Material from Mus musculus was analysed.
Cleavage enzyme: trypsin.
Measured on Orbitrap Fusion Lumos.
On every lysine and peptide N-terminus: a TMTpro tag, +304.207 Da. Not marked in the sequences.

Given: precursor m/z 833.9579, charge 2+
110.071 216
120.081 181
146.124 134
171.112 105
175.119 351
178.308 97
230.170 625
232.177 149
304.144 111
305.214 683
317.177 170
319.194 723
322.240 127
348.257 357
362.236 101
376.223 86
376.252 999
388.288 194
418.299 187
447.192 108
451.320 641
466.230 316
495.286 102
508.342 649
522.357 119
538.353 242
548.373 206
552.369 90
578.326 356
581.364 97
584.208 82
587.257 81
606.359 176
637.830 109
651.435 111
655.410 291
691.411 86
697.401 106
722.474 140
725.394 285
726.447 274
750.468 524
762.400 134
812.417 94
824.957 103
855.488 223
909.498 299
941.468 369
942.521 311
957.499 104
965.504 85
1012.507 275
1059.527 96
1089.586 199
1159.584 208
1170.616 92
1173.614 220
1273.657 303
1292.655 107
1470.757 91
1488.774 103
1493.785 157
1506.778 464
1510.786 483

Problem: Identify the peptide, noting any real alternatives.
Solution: AW(ox)FSEAFGK (very likely, 90%)

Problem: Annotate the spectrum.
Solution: 120.081 is immonium F, 305.214 is whole tag, 348.257 is a1, 376.252 is b1, 451.320 is y1, 508.342 is y2, 578.326 is b2, 655.410 is y3, 697.401 is a3, 725.394 is b3, 726.447 is y4, 824.957 is precursor-H2O++, 855.488 is y5, 941.468 is b5, 942.521 is y6, 1012.507 is b6, 1089.586 is y7, 1159.584 is b7, 1273.657 is y8-H2O

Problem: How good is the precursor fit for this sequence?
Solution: Calculation gives m/z 833.9579, hence an error of 0.0 ppm.

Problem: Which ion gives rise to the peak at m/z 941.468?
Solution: The identity of the m/z 941.468 peak is b5: the first 5 residues (AWFSE), charge 1+.

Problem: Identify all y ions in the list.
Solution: y1, y2, y3, y4, y5, y6 and y7.

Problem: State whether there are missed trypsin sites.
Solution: There are none.